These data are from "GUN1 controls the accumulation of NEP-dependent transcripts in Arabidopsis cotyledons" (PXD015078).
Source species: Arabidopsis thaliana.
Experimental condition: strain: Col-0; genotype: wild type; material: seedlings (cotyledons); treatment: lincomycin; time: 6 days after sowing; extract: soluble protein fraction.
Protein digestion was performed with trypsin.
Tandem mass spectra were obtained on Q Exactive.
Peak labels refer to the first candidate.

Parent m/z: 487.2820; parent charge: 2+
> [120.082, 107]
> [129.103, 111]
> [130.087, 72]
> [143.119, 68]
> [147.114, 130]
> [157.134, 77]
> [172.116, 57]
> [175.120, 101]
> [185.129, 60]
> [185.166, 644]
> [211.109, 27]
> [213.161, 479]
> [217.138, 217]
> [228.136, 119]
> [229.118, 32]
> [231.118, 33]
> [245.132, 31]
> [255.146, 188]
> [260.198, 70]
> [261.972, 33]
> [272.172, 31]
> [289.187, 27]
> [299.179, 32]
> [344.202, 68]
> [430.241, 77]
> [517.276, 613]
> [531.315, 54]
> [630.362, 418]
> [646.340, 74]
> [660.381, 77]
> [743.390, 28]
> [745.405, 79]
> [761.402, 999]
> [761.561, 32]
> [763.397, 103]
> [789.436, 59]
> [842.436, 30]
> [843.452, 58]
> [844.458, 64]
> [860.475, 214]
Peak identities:
m/z 175.120: y1
m/z 185.166: a2
m/z 213.161: b2
m/z 217.138: internal MI-CO
m/z 231.118: internal VM
m/z 245.132: internal MI
m/z 255.146: y2-NH3
m/z 272.172: y2
m/z 344.202: b3
m/z 430.241: y4
m/z 517.276: y5
m/z 630.362: y6
m/z 743.390: y7-H2O
m/z 761.402: y7
m/z 843.452: y8-NH3
m/z 860.475: y8
Call: IVMISASPR
Assignment confidence: 99%
Modified residues: none
Formula: C42H76N12O12S
Precursor error: +7.0 ppm
Share of listed intensity explained: 72%
Bonds covered: 7 of 8
Measured neutral mass: 972.549 Da
Residues the ladder does not order: A6-S7